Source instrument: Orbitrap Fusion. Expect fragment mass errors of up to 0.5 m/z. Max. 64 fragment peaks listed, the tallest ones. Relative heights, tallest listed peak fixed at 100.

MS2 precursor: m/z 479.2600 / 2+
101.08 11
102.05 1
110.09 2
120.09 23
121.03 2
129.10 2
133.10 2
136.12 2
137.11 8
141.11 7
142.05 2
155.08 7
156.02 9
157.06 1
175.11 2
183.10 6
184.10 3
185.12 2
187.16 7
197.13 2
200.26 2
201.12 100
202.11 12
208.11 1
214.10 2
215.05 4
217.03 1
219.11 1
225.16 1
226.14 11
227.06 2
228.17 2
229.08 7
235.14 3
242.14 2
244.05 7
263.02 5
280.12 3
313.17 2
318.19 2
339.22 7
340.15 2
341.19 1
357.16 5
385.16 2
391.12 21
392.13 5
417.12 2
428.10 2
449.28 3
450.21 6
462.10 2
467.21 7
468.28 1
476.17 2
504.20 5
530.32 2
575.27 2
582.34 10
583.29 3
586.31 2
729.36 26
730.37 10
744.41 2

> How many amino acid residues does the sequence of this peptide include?
A total of 8 residues.

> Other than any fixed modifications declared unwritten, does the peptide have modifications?
Yes, this peptide has a heavy SILAC label on K8.

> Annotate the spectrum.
{"120.09": "imm. F", "137.11": "y1-H2O", "155.08": "y1", "201.12": "a2", "226.14": "y2", "229.08": "b2", "339.22": "y3", "449.28": "y4-H2O", "450.21": "y4-NH3", "467.21": "y4", "468.28": "y4 isotope", "582.34": "y5", "583.29": "y5 isotope", "729.36": "y6", "730.37": "y6 isotope"}

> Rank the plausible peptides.
DIFDQLAK[+8.0142]
Match probability: 99%